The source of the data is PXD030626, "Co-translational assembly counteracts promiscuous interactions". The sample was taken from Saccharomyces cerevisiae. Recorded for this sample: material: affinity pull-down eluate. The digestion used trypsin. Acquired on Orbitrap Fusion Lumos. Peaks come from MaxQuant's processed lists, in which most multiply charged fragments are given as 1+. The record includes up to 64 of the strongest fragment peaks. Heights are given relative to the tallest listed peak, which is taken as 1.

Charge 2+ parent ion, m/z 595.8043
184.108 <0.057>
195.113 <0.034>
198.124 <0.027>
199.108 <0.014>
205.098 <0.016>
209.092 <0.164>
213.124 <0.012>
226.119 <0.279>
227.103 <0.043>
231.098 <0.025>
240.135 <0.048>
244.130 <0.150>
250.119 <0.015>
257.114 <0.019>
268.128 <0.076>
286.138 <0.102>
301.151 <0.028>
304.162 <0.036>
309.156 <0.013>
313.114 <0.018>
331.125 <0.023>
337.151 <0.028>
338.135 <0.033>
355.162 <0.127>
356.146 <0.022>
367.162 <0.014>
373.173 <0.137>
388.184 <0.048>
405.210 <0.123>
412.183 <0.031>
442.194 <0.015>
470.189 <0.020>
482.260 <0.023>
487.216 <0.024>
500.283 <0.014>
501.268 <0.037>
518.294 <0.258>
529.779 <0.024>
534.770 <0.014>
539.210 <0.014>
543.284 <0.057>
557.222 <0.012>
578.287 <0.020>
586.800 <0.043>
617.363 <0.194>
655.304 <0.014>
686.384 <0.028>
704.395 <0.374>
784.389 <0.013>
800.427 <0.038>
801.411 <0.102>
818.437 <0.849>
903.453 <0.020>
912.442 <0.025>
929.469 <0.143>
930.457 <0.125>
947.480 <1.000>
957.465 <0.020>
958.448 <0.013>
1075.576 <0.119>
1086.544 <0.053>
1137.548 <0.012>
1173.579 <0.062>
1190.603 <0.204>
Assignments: y_2 +ER = 304.162 | y_3 +T = 405.210 | y_4 +L = 518.294 | y_5 +V = 617.363 | y_6 +S = 704.395 | y_7 +N = 818.437 | y_8 +E = 947.480 | y_9 +K = 1075.576 | b_2 +DK = 244.130 | b_3 +E = 373.173 | b_4 +N = 487.216 | y_3-NH3 = 388.184 | y_4-H2O = 500.283 | y_4-NH3 = 501.268 | y_6-H2O = 686.384 | y_7-H2O = 800.427 | y_7-NH3 = 801.411 | y_8-H2O = 929.469 | y_8-NH3 = 930.457 | y_9-NH3++ = 529.779 | b_2-H2O = 226.119 | b_2-NH3 = 227.103 | b_3-H2O = 355.162 | b_3-NH3 = 356.146 | b_4-NH3 = 470.189 | b_5-NH3 = 557.222 | b_6-H2O = 655.304 | parent-H2O++ = 586.800 | parent = 1190.603 | internal TE = 231.098 | internal NSV = 301.151 | internal ENS-H2O = 313.114 | internal ENS = 331.125
Possible identities:
1. DKENSVLTER [99%]
Calculated mass: 1189.5939 Da | Precursor mass error: +0.1 ppm | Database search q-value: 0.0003 | Source protein: Acetyl-CoA carboxylase (ACC1, Q00955) | Location: 1670-1679 | Organism: Saccharomyces cerevisiae | Neutral mass: 1189.594 Da